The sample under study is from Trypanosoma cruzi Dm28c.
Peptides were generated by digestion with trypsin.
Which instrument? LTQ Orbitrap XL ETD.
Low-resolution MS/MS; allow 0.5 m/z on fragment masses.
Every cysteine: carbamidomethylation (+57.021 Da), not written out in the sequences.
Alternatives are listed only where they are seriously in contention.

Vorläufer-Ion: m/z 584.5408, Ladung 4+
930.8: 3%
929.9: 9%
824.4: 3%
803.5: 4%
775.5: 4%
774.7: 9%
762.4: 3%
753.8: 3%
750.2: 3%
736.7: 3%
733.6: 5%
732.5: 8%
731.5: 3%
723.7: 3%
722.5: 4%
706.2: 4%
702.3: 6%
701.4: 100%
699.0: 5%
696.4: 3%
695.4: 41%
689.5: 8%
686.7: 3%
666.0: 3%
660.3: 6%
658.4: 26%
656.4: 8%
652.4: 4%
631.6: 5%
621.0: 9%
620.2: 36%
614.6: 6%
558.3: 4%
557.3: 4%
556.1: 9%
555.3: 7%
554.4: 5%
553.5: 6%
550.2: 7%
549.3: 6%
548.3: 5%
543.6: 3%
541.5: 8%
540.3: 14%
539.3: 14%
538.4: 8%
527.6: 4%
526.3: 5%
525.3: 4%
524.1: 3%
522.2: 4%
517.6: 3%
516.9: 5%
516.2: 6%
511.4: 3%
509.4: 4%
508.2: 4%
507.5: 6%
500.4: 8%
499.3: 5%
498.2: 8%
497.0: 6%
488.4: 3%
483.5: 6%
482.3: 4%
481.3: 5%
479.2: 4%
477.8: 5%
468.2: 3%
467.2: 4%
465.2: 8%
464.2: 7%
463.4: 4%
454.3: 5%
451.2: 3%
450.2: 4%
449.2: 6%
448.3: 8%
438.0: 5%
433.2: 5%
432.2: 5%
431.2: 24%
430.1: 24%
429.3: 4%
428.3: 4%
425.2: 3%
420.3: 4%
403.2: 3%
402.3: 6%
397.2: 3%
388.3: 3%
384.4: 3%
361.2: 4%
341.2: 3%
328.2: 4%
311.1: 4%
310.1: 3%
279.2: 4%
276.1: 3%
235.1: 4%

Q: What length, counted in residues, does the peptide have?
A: A total of 21 residues.

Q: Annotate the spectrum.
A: 388.3 is y3 +LQK; 732.5 is y6 +TDK; 803.5 is y7 +A; 774.7 is y14++; 929.9 is y17++ +PNV; 620.2 is y17+++; 658.4 is y18+++ +N; 701.4 is y19+++ +E; 235.1 is b2 +SM[+15.9949]; 695.4 is y19-H2O+++ or y19-NH3+++

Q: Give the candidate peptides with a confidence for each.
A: {"SM[+15.9949]ENPNVTKDELSAATDKLQK": 0.99}

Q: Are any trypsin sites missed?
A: Missed cleavage count: 2; located after K9 and K18.

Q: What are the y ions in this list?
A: y3, y6, y7, y14, y17, y18 and y19.

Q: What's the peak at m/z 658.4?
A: m/z 658.4: y18+++, the last 18 residues (NPNVTKDELSAATDKLQK), charge 3+.

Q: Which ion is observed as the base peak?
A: The ion y19+++ gives the peak at m/z 701.4; it corresponds to the last 19 residues (ENPNVTKDELSAATDKLQK), charge 3+.